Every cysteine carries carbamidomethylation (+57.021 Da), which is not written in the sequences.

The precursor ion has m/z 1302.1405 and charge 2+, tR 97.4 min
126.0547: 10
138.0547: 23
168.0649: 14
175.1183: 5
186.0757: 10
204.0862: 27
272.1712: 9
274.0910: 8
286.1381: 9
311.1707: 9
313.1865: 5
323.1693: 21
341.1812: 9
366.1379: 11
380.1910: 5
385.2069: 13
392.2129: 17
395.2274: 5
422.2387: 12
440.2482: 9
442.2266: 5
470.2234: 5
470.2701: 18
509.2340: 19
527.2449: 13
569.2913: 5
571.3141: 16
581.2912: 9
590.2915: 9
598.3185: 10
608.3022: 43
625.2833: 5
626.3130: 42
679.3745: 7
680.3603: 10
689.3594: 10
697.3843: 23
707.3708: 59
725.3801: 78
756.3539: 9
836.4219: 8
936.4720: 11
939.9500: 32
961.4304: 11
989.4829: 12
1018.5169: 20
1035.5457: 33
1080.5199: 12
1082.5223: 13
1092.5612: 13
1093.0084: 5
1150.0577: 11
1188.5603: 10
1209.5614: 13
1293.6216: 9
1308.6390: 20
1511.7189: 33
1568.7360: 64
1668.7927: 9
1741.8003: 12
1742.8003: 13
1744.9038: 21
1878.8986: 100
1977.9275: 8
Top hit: GPSVGEVVPNVGPPEGAVTCETPTPR (confidence 99%)
Monoisotopic mass: 2602.2697 Da
Intensity explained: 69%
Bond coverage: 13 of 25
Protein's organism: Homo sapiens
What each peak is: y1 at 175.1183, y2 at 272.1712, y4 at 470.2701, y5 at 571.3141, y8 at 961.4304, y11 at 1188.5603, y14 at 1511.7189, y14^2+ at 756.3539, y15 at 1568.7360, y18 at 1878.8986, y18^2+ at 939.9500, y19^2+ at 989.4829, b4 at 341.1812, b6 at 527.2449, b7 at 626.3130, b8 at 725.3801, b10 at 936.4720, b11 at 1035.5457, b12 at 1092.5612, b4-H2O at 323.1693, b5-H2O at 380.1910, b6-H2O at 509.2340, b7-H2O at 608.3022, b8-H2O at 707.3708, b11-NH3 at 1018.5169, a4 at 313.1865, a7 at 598.3185, a8 at 697.3843, parent-NH3^2+ at 1293.6216, internal VGE at 286.1381, internal VPN at 311.1707, internal VGEV at 385.2069, internal PSVGE at 470.2234, internal PSVGEV at 569.2913

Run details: The sample was sourced from Homo sapiens. The study tests whether neural progenitor cells derived from patient induced pluripotent stem cells model a homoplasmic MT-ATP6 mitochondrial DNA mutation, and uses them for phenotype-based drug screening. The proteomics runs profile seven cell samples, each measured as a single unfractionated run and as strong cation exchange fractions. Recorded for this sample: method: strong cation exchange fractionation; extract: strong cation exchange peptide fraction; fraction: SCX fraction 3. The digesting enzyme was trypsin. For these spectra the fragmentation method was HCD.